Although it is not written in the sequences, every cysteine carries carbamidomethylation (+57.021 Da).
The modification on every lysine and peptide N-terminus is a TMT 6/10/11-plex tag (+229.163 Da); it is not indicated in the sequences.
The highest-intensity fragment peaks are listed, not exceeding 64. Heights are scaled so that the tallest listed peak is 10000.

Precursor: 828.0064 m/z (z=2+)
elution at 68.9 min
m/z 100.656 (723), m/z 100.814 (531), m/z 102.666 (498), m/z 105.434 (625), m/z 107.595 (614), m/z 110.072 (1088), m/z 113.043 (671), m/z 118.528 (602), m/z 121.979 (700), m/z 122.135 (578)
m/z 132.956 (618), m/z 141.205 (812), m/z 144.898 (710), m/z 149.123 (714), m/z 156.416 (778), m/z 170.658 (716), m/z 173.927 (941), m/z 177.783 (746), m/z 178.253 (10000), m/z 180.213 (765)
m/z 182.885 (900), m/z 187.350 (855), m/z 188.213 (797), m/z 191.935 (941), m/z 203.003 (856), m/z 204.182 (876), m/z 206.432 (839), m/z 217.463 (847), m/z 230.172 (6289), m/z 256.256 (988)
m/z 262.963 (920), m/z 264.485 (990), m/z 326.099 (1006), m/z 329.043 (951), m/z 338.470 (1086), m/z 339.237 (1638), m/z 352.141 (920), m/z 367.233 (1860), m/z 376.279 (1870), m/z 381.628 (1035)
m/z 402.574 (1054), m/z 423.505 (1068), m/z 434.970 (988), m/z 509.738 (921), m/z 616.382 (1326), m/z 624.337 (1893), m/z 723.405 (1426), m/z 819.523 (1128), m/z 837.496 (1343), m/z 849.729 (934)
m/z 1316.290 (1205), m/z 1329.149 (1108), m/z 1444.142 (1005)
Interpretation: HAGEVLIQTTK - very strong
Molecular formula: C68[13C]8H129N17[15N]2O21; Calculated monoisotopic mass: 1653.9820 Da; Precursor error: +9.8 ppm; Bonds covered: 5 of 10; Protein: DUF4911 domain-containing protein (Dhaf_3557, B8FQB4); Observed mass: 1653.998 Da; Order not fixed by the main ion series: A2-E4, I7-T10
Explained peaks:
  110.072 imm(H)
  230.172 tag ion
  339.237 a1
  367.233 b1
  376.279 y1
  624.337 b4
  723.405 b5
  819.523 y5

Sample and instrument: Sample species: Desulfitobacterium hafniense DCB-2. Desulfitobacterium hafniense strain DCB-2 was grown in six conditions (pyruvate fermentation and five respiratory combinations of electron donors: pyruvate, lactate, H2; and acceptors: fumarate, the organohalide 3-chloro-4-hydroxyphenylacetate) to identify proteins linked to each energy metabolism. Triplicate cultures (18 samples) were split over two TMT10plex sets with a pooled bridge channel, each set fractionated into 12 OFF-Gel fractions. Peptides were produced with trypsin as the protease. Acquisition: HCD on Orbitrap Fusion Lumos.